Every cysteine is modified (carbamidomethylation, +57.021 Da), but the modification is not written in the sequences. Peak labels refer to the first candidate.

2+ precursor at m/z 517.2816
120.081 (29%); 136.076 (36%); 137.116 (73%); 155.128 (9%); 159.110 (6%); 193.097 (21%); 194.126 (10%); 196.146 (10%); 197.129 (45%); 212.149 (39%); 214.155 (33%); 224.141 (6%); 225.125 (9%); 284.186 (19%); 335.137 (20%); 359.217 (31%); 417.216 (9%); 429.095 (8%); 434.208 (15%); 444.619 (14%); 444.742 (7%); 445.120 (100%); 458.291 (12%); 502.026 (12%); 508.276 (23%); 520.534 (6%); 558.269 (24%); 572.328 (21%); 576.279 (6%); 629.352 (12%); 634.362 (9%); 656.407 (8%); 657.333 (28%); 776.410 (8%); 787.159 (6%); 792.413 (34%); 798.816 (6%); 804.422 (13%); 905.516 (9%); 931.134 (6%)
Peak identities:
212.15	y2 +K(+8.01)G
359.22	y3 +F
458.29	y4 +V
572.33	y5 +N
792.41	y7 +GY
576.28	b5
444.74	y8-NH3^2
224.14	b2-H2O
225.13	b2-NH3
558.27	b5-H2O
657.33	b6-H2O
214.16	a2
508.28	prec-H2O^2
284.19	int(FK(+8.01))
335.14	int(GYN)
120.08	F immonium
136.08	Y immonium
Proposed peptide: QLGYNVFK(+8.01)G
Estimated probability: 0.99
Competing matches: none close
Modified residues: a heavy SILAC label on K8
Molecular formula: C42[13C]6H72N10[15N]2O13
Theoretical neutral mass: 1032.5484 Da
Share of listed intensity explained: 48%
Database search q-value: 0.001
From protein: Glutaminase 1 (glsA1, Q8XD23)
Protein positions: 302-310
Neutral mass: 1032.549 Da

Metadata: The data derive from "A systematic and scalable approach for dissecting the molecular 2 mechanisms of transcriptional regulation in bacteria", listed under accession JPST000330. The material is from Escherichia coli. SILAC-labelled E. coli lysates were enriched for proteins binding immobilised promoter DNA versus scrambled DNA, digested and analysed by LC-MS/MS on an LTQ Orbitrap Elite. The peptides result from digestion with trypsin. These are HCD spectra acquired on LTQ Orbitrap Elite.